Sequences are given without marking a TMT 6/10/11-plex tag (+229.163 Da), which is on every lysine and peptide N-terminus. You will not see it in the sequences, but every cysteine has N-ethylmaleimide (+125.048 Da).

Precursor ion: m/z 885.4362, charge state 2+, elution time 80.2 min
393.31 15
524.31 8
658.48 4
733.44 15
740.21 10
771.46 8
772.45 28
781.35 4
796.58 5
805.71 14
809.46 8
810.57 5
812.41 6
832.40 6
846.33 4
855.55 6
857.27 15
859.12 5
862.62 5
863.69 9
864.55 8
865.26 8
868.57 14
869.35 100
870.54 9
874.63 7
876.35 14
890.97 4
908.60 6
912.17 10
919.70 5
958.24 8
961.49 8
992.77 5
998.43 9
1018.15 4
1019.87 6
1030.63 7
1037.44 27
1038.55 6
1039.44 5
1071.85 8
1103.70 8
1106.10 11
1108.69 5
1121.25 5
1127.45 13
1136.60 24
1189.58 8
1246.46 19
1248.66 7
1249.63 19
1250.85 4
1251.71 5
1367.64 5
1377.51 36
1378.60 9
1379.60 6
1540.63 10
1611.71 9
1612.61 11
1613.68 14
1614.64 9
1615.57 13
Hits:
* YMGCVEVLQSMR [99%]
Mods: only the fixed ones | Calculated monoisotopic mass: 1768.8513 Da | Intensity explained: 33% | Cleavages seen: 8 of 11 | From protein: SHC-transforming protein 1 (Shc1, P98083) | Residues: 166-177 | Taxon: Mus musculus
Fragment assignments: 733.44 -> y6; 862.62 -> y7; 961.49 -> y8; 1189.58 -> y9; 1246.46 -> y10; 1377.51 -> y11; 524.31 -> b2; 809.46 -> b4; 908.60 -> b5; 1037.44 -> b6; 1136.60 -> b7; 1249.63 -> b8; 781.35 -> a4; 393.31 -> b1 or y3; 876.35 -> precursor-18(2+); 810.57 -> b4 isotope; 1038.55 -> b6 isotope; 1378.60 -> y11 isotope

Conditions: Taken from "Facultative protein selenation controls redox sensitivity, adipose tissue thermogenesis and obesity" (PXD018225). Sample source (organism): Mus musculus. The study developed a mass spectrometric method to detect selenium incorporated into proteins in place of sulfur, focusing on thermogenic adipose tissue in mice. It examined facultative selenocysteine incorporation at cysteine sites such as UCP1 C253 and the effect of dietary selenium supplementation. Protease: trypsin. MS/MS on LTQ Orbitrap Velos, fragmentation by CID. Fragment masses are of low resolution, good to about 0.5 m/z.